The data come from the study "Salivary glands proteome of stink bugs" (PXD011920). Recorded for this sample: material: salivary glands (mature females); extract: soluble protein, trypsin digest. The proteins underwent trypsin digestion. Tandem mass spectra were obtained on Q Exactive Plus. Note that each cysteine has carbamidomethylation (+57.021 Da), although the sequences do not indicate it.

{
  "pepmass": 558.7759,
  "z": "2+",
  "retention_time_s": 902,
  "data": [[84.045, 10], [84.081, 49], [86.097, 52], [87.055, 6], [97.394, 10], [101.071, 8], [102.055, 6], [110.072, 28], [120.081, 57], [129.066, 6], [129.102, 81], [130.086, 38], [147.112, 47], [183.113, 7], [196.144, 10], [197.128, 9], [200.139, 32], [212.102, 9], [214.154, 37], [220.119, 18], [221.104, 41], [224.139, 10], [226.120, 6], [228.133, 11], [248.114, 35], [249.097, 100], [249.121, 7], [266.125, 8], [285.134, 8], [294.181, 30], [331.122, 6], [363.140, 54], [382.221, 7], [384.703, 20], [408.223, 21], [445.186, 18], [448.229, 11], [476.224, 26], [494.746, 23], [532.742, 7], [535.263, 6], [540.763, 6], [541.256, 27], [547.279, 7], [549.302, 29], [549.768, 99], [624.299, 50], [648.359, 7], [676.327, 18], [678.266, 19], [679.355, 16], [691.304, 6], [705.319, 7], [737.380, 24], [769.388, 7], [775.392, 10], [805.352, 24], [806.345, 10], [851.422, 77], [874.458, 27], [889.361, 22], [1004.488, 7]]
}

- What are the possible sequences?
  QHNLSENFK
Confidence: 99%

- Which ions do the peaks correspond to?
  84.045 -> immonium E-H2O, 84.081 -> immonium K-NH3, 86.097 -> immonium L/I, 87.055 -> immonium N, 101.071 -> a1, 102.055 -> immonium E, 110.072 -> immonium H, 120.081 -> immonium F, 129.102 -> y1-H2O, 130.086 -> y1-NH3, 147.112 -> y1, 200.139 -> int NL-CO, 228.133 -> int NL, 248.114 -> b2-H2O, 249.097 -> b2-NH3, 266.125 -> b2, 294.181 -> y2, 331.122 -> int SEN, 363.140 -> b3-NH3, 408.223 -> y3, 476.224 -> b4-NH3, 494.746 -> y8(2+), 549.768 -> p-H2O(2+), 624.299 -> y5, 737.380 -> y6, 805.352 -> b7-H2O, 806.345 -> b7-NH3, 851.422 -> y7

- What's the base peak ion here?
  Ion b2-NH3 is the peak at m/z 249.097: the first 2 residues (QH), charge 1+ after loss of ammonia.

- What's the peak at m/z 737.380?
  The peak at m/z 737.380 comes from y6, that is, the last 6 residues (LSENFK), charge 1+.

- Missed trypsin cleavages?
  Zero missed sites.

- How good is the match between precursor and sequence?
  Against the calculated m/z of 558.7753, the error is +1.1 ppm.